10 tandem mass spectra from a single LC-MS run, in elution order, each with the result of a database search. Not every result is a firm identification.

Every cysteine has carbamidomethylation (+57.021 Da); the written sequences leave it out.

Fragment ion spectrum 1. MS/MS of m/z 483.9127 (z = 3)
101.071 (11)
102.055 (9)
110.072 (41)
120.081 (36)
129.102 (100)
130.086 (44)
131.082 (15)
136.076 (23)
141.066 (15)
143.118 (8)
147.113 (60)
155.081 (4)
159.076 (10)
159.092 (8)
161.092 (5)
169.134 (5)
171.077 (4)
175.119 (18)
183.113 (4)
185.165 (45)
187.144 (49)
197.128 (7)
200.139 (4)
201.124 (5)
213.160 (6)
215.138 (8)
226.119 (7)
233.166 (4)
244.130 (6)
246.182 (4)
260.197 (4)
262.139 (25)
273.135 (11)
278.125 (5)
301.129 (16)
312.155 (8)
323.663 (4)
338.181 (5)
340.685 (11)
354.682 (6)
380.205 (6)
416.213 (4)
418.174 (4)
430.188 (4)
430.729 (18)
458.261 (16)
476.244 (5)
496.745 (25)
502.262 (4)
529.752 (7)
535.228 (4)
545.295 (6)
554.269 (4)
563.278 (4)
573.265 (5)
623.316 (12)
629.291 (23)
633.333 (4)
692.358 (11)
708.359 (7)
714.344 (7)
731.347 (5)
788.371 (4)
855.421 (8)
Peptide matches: no reliable match
Neutral mass: 1448.716 Da

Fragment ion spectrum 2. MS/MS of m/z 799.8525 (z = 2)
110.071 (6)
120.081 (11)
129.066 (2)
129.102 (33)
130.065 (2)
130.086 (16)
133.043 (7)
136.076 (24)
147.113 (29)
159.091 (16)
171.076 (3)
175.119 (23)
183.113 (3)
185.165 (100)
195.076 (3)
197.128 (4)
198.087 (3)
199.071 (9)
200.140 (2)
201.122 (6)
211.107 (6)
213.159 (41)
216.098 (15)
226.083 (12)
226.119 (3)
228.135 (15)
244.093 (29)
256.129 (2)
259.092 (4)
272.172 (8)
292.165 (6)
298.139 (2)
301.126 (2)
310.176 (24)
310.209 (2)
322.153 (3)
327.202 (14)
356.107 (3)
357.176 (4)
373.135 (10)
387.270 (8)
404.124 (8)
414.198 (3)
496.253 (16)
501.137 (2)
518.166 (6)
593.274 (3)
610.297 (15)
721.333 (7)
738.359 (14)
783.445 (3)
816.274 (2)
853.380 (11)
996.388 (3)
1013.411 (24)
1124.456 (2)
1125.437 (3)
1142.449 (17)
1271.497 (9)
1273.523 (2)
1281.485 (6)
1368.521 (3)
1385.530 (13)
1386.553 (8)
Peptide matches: unknown
Neutral mass: 1597.690 Da

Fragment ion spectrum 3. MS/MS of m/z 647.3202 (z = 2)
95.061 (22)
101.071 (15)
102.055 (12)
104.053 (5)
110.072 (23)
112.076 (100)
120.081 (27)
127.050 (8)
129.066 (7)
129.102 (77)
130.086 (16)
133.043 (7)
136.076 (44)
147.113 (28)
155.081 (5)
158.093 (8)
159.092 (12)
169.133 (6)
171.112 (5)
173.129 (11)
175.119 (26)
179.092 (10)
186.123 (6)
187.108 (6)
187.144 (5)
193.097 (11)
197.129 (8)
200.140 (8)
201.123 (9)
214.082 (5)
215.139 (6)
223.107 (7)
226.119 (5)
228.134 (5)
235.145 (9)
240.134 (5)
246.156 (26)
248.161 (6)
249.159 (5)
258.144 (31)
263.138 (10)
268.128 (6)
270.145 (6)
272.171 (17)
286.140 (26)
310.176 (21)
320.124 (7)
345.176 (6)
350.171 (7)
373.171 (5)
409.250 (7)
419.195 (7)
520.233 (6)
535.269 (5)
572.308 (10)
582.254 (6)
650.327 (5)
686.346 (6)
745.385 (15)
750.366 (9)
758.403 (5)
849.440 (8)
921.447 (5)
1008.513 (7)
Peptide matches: no peptide assigned
Neutral mass: 1292.626 Da

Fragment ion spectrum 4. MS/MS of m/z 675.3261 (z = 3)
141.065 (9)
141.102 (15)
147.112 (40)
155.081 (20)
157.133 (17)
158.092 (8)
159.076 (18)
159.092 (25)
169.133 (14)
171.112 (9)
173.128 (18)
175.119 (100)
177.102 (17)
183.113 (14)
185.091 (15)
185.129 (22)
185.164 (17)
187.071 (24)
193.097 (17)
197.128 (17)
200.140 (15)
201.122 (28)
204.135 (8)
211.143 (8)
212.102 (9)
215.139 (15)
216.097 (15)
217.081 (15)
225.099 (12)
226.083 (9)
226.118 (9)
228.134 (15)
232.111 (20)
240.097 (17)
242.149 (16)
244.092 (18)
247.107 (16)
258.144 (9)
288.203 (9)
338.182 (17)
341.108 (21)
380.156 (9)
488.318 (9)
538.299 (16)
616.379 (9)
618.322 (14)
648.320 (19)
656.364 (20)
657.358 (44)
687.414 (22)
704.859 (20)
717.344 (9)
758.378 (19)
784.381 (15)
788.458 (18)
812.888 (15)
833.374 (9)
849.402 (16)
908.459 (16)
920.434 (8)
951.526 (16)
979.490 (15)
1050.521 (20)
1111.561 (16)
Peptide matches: no confident match
Neutral mass: 2022.956 Da

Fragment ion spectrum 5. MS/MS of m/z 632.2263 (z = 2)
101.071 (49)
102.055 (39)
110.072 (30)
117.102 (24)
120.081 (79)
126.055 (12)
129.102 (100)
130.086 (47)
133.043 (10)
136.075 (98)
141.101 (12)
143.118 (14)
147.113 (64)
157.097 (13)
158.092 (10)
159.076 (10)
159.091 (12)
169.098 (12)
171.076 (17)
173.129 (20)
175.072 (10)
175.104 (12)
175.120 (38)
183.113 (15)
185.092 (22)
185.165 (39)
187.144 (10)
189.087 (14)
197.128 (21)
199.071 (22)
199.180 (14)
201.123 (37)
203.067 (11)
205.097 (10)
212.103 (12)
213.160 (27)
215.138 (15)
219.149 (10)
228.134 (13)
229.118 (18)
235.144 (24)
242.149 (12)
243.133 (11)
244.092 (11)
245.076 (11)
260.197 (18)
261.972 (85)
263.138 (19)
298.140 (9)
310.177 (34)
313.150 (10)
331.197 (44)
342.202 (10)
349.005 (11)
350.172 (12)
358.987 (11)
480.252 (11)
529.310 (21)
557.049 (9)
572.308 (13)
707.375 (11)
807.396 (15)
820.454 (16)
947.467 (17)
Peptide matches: no confident match
Neutral mass: 1262.438 Da

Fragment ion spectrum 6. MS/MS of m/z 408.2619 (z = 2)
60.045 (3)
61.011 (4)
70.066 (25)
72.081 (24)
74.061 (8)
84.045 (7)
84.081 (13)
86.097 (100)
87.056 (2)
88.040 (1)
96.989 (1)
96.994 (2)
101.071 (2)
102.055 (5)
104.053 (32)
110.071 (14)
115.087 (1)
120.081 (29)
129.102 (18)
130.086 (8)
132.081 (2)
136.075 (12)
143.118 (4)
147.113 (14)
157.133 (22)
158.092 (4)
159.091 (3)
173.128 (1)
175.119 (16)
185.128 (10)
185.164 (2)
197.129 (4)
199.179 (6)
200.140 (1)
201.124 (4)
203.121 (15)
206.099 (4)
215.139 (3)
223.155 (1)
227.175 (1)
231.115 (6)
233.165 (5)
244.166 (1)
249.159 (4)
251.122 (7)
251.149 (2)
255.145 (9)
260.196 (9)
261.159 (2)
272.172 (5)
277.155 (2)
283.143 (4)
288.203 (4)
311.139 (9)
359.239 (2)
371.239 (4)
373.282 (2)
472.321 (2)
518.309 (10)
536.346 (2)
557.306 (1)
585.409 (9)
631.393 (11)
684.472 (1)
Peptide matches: {"MVLIALR": 0.95, "ALLFVPR": 0.05}
The evidence is split between these peptides.
Mods: none
Elemental formula: C37H70N10O8S
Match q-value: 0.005
Protein match: E3 ubiquitin-protein ligase listerin (LTN1, O94822)
Location: 1007-1013
Neutral mass: 814.509 Da
Order not shown by the fragments: none
Ion assignments, taking the likeliest candidate:
m/z 72.081: Imm-V
m/z 86.097: Imm-L/I
m/z 104.053: Imm-M
m/z 158.092: y(1)-NH3
m/z 175.119: y(1)
m/z 203.121: a(2)
m/z 231.115: b(2)
m/z 288.203: y(2)
m/z 359.239: y(3)
m/z 472.321: y(4)
m/z 585.409: y(5)
m/z 684.472: y(6)

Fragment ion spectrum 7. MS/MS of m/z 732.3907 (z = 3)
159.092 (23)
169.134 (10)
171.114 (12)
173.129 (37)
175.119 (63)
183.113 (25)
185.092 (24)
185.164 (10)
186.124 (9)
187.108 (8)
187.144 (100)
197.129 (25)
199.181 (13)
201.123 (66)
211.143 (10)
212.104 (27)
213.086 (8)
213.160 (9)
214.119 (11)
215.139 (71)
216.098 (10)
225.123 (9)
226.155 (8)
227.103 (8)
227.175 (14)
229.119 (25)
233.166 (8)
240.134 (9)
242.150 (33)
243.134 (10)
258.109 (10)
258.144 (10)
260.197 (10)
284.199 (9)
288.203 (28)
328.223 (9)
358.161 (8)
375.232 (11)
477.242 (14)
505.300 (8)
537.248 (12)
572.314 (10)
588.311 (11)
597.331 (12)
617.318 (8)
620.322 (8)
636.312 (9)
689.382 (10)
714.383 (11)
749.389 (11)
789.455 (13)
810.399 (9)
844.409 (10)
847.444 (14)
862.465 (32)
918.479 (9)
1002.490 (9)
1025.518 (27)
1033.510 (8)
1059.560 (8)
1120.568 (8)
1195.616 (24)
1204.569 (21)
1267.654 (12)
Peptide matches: no reliable match
Neutral mass: 2194.150 Da

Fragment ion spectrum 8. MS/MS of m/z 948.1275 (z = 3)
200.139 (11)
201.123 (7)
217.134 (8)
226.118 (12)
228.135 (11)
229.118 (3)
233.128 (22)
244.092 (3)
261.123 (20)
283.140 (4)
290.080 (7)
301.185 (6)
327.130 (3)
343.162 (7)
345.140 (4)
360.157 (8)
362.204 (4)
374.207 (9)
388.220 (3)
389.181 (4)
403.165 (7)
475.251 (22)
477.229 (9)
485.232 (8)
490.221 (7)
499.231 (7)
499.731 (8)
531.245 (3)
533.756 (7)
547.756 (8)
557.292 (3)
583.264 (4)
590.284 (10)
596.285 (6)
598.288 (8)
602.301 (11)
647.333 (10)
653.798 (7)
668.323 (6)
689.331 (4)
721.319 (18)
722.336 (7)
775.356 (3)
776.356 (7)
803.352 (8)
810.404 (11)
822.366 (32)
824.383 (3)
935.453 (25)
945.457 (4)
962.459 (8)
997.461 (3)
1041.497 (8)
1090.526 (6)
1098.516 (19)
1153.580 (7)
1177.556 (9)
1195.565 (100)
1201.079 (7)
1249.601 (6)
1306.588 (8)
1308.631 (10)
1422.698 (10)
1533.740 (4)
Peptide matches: none found
Neutral mass: 2841.361 Da

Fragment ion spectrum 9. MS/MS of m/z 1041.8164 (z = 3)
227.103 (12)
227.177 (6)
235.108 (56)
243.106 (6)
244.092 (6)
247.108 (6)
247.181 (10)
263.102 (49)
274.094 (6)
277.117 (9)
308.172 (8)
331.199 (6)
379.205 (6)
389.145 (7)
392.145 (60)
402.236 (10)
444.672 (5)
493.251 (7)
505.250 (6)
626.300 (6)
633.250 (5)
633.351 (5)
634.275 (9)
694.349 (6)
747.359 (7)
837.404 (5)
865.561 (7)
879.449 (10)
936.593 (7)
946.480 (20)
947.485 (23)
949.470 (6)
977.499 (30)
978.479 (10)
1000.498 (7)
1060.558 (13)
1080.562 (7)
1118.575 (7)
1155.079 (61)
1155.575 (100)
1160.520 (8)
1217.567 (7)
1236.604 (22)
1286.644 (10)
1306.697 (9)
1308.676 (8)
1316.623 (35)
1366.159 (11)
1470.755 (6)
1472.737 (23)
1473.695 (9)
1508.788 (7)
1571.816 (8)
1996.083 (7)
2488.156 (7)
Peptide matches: none found
Neutral mass: 3122.427 Da

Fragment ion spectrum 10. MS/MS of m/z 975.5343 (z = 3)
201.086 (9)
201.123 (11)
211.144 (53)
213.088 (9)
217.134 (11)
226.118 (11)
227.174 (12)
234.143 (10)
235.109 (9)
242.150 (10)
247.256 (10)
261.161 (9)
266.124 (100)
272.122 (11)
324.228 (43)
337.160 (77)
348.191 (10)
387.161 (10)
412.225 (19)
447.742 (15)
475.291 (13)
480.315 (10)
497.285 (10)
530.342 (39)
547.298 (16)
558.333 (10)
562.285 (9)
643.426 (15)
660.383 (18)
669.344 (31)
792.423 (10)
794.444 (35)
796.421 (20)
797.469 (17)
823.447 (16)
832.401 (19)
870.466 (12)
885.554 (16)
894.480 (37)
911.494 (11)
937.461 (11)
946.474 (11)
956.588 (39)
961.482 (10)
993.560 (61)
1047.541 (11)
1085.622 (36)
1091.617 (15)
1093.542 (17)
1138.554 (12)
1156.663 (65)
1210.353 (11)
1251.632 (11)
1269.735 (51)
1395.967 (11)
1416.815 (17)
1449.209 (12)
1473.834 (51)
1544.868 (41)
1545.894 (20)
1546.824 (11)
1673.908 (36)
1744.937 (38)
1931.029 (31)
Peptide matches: no confident match
Neutral mass: 2923.581 Da

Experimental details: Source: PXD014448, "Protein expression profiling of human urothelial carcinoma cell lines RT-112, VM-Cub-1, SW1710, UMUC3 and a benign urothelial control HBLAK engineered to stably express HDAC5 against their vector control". The sample material stems from Homo sapiens. Conditions of this sample: strain: RT-112; material: cultured cells; genotype: empty vector control; health: urothelial carcinoma; medium: DMEM GlutaMAX with 10% fetal calf serum. Digested with trypsin. The instrument in this experiment was Q Exactive; ions were fragmented by HCD.